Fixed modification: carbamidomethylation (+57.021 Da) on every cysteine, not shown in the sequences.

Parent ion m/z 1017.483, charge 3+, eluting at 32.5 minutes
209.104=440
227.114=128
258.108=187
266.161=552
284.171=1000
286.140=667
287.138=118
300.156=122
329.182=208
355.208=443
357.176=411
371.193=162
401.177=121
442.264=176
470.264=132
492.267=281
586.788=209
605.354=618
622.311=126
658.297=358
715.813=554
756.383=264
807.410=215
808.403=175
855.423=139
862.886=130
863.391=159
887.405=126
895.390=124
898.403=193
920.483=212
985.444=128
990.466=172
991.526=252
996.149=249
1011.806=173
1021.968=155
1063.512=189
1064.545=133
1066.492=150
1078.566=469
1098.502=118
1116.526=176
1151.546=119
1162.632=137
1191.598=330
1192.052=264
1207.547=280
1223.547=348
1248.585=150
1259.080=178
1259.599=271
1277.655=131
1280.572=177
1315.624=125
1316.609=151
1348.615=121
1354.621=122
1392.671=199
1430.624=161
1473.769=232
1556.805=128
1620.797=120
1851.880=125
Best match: VADALTNAVAHVDDM(+15.99)PNALSALSDLHAHK plus a calcium ion in place of two protons (+37.947 Da), site not determined
Reliability: fairly high
Measured neutral mass: 3049.427 Da
Peaks accounted for:
- internal AH, 209.104
- internal ADA, 258.108
- y2-H2O, 266.161
- y2, 284.171
- b3, 286.140
- internal DAL, 300.156
- a4, 329.182
- y3, 355.208
- b4, 357.176
- internal ADAL, 371.193
- a5, 442.264
- b5, 470.264
- y4, 492.267
- y5, 605.354
- b14++, 715.813
- b8, 756.383
- y7, 807.410
- y16++, 887.405
- y8, 920.483
- y18-H2O++, 985.444
- y9, 991.526
- precursor-CH4SO+++, 996.149
- precursor-NH3+++, 1011.806
- y20-CH4SO++, 1066.492
- y10, 1078.566
- y20++, 1098.502
- b12, 1162.632
- b24++, 1223.547
- b13, 1277.655
- b26++, 1348.615
- b14, 1430.624
- y14, 1473.769
- y15, 1620.797

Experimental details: enzyme=trypsin. Run on Q Exactive HF, fragmented with HCD.